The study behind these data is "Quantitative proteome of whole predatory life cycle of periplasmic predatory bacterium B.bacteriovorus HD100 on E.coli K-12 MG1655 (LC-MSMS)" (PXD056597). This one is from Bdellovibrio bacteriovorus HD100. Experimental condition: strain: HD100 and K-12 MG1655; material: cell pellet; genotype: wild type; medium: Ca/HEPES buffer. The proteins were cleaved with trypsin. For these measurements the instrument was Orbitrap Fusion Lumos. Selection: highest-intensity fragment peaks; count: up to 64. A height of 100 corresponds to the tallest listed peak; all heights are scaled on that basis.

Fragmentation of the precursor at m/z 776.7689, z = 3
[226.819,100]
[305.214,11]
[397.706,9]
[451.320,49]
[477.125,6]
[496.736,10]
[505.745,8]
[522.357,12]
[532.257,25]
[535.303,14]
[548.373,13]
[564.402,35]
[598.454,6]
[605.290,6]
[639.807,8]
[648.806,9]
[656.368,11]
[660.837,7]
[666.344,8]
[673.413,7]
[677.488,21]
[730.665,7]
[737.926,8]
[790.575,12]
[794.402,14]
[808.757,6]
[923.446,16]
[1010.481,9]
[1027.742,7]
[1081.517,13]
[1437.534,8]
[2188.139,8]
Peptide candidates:
#1 [TMTpro]-TEMQESAQSEILILK[TMTpro]	0.99
Modified residues: a TMTpro tag on the N-terminus and a TMTpro tag on K15
Molecular formula: C89[13C]14H176N20[15N]4O33S
Monoisotopic mass: 2327.2903 Da
Error: -2.3 ppm
Matched intensity: 42%
Cleavages seen: 10 of 14
From protein: Uncharacterized protein (Bd0739, Q6MPV1)
Protein positions: 311-325
Order not shown by the fragments: T1-E2, Q8-I11
Marked peaks:
| m/z | ion |
|---|---|
| 305.214 | whole tag |
| 451.320 | y1 |
| 535.303 | b2 |
| 564.402 | y2 |
| 666.344 | b3 |
| 677.488 | y3 |
| 790.575 | y4 |
| 794.402 | b4 |
| 923.446 | b5 |
| 1010.481 | b6 |
| 1081.517 | b7 |